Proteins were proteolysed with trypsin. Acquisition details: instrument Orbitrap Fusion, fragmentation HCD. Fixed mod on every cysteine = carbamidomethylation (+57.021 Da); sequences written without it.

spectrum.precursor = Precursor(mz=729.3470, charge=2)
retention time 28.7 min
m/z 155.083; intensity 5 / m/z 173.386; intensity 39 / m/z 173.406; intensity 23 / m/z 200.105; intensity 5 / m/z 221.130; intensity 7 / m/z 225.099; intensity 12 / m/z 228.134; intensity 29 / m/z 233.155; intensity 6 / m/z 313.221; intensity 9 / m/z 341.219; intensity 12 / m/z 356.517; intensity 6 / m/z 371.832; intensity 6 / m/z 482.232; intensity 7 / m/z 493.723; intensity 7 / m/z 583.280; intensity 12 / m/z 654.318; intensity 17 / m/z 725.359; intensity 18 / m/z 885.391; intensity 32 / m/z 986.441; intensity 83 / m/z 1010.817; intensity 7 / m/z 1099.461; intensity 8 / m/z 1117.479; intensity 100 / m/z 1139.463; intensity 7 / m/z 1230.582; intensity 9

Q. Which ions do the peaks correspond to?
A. 482.232 -> y4; 583.280 -> y5; 654.318 -> y6; 725.359 -> y7; 885.391 -> y8; 986.441 -> y9; 493.723 -> y9++; 1117.479 -> y10; 1230.582 -> y11; 228.134 -> b3; 341.219 -> b4; 1099.461 -> y10-H2O; 313.221 -> a4

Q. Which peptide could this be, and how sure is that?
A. GGLIMTCAATSGYR - near certain, 99%

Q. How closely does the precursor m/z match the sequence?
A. The deviation from the calculated m/z of 729.3474 is -0.6 ppm.

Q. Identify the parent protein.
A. Crotonyl-CoA reductase (ccr, A0A0D8FTF6), residues 333 to 346.

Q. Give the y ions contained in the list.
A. y4, y5, y6, y7, y8, y9, y10 and y11.